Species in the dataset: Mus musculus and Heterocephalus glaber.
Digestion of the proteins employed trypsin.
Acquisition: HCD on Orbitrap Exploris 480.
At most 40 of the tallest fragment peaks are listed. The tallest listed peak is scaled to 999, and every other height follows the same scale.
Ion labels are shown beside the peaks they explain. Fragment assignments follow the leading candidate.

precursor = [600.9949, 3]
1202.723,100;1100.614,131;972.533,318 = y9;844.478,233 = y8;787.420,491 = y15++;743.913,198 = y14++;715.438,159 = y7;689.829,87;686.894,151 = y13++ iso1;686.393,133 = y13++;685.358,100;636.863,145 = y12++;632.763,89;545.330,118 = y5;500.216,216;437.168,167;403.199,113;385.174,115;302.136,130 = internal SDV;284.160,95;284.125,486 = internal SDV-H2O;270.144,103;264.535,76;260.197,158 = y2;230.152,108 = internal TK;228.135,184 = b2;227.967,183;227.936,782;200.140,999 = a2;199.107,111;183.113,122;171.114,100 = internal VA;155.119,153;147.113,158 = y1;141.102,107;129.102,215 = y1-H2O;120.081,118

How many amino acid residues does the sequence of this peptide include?
Residue count: 17.

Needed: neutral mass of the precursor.
It comes to 1799.963 Da, via (m/z − 1.00728) × 3.

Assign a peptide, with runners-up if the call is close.
NLSDVATKQEGLEGVLK, probability 0.99

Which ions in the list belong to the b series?
b2.

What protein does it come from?
Junction plakoglobin (Jup, A0AAX6PVG6, Heterocephalus glaber), residues 378 to 394; the same sequence is also encoded elsewhere (other genes: 1).